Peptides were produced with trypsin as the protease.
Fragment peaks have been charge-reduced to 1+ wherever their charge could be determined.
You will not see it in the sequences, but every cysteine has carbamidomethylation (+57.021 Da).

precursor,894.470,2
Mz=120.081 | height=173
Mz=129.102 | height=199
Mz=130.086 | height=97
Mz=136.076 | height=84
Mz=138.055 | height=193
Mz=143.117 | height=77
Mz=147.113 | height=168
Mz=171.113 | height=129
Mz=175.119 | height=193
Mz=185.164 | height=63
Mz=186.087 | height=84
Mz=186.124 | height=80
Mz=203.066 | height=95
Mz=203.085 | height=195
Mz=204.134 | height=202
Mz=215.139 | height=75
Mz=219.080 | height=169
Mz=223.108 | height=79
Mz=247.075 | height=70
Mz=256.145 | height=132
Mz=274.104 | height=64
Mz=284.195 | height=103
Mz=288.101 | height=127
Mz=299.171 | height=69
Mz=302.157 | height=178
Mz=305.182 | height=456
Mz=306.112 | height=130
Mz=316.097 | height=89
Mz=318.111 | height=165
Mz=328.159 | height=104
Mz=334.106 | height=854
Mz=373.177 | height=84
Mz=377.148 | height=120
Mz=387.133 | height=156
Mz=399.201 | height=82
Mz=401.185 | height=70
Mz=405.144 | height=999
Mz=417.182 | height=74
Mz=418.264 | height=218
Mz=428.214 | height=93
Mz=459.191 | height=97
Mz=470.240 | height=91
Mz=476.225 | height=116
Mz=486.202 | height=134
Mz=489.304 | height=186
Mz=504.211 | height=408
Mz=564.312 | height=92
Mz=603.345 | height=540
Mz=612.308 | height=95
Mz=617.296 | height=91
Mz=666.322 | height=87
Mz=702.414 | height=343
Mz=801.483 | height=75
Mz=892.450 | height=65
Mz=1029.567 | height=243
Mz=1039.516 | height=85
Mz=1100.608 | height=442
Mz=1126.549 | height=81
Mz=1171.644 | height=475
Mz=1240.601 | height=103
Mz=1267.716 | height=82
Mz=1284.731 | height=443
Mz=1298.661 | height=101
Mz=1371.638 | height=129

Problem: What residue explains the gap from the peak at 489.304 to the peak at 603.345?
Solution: The gap equals 114.041 and corresponds to asparagine (N), which has a residue mass of 114.043.

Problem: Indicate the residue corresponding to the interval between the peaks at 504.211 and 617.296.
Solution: Observed difference: 113.085. Matching residue: leucine or isoleucine (L/I). Residue mass: 113.084.

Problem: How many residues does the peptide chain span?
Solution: Length: 18 residues.

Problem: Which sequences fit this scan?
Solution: SDMAVLAANNVVNALTGK, 99%

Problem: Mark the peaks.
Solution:
m/z 147.113: y1+
m/z 204.134: y2+
m/z 305.182: y3+
m/z 418.264: y4+
m/z 489.304: y5+
m/z 603.345: y6+
m/z 702.414: y7+
m/z 801.483: y8+
m/z 1029.567: y10+
m/z 1100.608: y11+
m/z 1171.644: y12+
m/z 1284.731: y13+
m/z 203.066: b2+
m/z 334.106: b3+
m/z 405.144: b4+
m/z 504.211: b5+
m/z 617.296: b6+
m/z 129.102: y1-H2O+
m/z 130.086: y1-NH3+
m/z 186.124: y2-H2O+
m/z 316.097: b3-H2O+
m/z 387.133: b4-H2O+
m/z 486.202: b5-H2O+
m/z 306.112: a3+
m/z 377.148: a4+
m/z 143.117: int(AV-CO)
m/z 171.113: int(AV)
m/z 186.087: int(AN)
m/z 203.085: int(MA)
m/z 215.139: int(LT)
m/z 219.080: int(DM-CO)
m/z 247.075: int(DM)
m/z 284.195: int(AVL)
m/z 299.171: int(NAL)
m/z 318.111: int(DMA)
m/z 328.159: int(NNV)
m/z 399.201: int(ANNV)
m/z 417.182: int(DMAV)

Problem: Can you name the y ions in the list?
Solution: y1, y2, y3, y4, y5, y6, y7, y8, y10, y11, y12 and y13.